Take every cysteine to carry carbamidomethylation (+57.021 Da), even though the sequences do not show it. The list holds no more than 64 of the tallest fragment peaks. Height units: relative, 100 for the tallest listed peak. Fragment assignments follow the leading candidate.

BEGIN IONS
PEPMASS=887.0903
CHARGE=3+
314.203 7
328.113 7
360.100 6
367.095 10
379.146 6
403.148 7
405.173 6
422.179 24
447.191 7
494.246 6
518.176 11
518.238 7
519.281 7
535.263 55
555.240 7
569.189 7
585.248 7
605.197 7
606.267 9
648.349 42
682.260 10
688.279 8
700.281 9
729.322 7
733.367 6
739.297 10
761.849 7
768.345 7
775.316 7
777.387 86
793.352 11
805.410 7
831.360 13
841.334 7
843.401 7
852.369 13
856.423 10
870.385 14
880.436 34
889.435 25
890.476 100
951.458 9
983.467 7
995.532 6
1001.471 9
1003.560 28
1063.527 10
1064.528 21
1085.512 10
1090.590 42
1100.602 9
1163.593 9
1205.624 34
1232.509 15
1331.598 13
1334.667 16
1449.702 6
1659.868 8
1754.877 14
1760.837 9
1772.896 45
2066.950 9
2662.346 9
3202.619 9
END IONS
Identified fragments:
* 379.146 = b3
* 519.281 = y4
* 606.267 = b5
* 733.367 = y6
* 775.316 = b6-NH3
* 951.458 = y8
* 1064.528 = y9
* 1163.593 = y10
* 1232.509 = b10-H2O
* 1331.598 = b11-H2O
Best hit: FCALNWENQSVFVLAM(ox)VDEDKK 90%
Calculated monoisotopic mass: 2658.2458 Da
Mass error: +1.2 ppm
Explained intensity: 10%
Bonds covered: 7 of 21
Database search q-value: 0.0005
From protein: Regucalcin (Rgn, Q64374)
Residues: 77-98
Taxon: Mus musculus

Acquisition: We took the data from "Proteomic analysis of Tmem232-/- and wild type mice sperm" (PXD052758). The specimen is from Mus musculus. Experimental condition: material: sperm from caudal epididymis; time: 8 weeks old; multiplexed genotypes: Tmem232 knockout and wild type. Digestion was done with trypsin. MS instrument: timsTOF Pro. Where isotope peaks gave a fragment's charge, it was converted to its singly charged m/z.